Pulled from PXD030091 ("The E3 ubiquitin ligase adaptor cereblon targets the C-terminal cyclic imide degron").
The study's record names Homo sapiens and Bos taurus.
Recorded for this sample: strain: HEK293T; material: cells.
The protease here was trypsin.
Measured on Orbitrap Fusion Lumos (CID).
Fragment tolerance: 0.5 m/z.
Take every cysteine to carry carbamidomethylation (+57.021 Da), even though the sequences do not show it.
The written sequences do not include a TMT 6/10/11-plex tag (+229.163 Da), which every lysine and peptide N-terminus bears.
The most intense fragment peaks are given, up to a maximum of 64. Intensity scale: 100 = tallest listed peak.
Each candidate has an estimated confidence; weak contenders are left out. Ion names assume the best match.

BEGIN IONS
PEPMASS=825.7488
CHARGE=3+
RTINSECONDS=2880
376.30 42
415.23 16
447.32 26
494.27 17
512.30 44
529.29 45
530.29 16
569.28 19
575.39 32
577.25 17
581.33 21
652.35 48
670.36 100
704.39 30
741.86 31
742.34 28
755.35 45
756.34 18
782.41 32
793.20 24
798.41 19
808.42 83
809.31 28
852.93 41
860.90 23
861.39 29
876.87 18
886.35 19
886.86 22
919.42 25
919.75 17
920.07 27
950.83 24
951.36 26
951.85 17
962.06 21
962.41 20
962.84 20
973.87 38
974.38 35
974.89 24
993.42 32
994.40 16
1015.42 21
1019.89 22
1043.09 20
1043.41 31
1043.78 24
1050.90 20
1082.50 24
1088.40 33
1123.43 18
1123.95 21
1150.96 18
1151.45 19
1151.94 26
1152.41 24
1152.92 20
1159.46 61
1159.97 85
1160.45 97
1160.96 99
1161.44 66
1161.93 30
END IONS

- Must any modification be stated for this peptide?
  No, there is none to report.

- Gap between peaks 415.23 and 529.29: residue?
  Gap 114.06: asparagine (N), residue mass 114.04.

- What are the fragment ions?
  376.30 = y1 +K, 447.32 = y2 +A, 575.39 = y3 +Q, 704.39 = y4 +E, 993.42 = y6 +CE, 861.39 = y12++, 973.87 = y14++ +PE, 1088.40 = y16++ +NN, 415.23 = b2 +AN, 529.29 = b3 +N, 755.35 = b5 +PE, 577.25 = b8++ +QNR, 741.86 = b11++ +LSE, 886.86 = b13++ +CE, 950.83 = b14++ +E, 1015.42 = b15++ +Q, 512.30 = b3-NH3, 530.29 = b3 isotope, 756.34 = b5 isotope, 994.40 = y6 isotope

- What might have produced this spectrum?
  ANNPEQNRLSECEEQAK
Assignment confidence: secure

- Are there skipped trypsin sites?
  Missed sites: 1, after R8.

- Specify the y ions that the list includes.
  y1, y2, y3, y4, y6, y12, y14 and y16.